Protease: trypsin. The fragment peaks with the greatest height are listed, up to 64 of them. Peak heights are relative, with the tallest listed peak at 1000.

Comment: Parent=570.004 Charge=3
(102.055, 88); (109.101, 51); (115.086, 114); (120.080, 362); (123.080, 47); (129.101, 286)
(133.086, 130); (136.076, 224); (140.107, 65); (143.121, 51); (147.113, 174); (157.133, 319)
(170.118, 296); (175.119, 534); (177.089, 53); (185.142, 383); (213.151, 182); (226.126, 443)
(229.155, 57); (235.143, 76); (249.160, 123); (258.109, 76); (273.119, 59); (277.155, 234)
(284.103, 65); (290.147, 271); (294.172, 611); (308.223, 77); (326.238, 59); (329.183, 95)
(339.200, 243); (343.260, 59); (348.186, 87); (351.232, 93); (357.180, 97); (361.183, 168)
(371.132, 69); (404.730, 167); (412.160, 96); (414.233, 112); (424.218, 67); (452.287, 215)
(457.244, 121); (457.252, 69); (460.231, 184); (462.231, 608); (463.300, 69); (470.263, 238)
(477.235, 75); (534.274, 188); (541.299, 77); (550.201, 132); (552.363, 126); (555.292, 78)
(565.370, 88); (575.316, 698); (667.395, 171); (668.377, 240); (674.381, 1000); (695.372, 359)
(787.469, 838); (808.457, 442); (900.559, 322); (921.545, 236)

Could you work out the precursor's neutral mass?
1706.990 Da, calculated as (m/z − 1.00728) × 3.

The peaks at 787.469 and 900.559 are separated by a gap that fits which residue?
The gap is 113.090, which matches leucine or isoleucine (L/I), residue mass 113.084.

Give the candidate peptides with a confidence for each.
- IAEGVPQLLIVLTADR (0.99)

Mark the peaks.
imm. E 102.06, a2 157.13, y1 175.12, int AEG 258.11, y2-17 273.12, y2 290.15, y6-17(2+) 329.18, int AEGV 357.18, y3 361.18, int PQLL 452.29, y4 462.23, b5 470.26, int PQLLI 565.37, y5 575.32, y6 674.38, b7 695.37, y7 787.47, b8 808.46, y8 900.56, b9 921.55

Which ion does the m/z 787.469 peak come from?
m/z 787.469: y7, the last 7 residues (IVLTADR), charge 1+.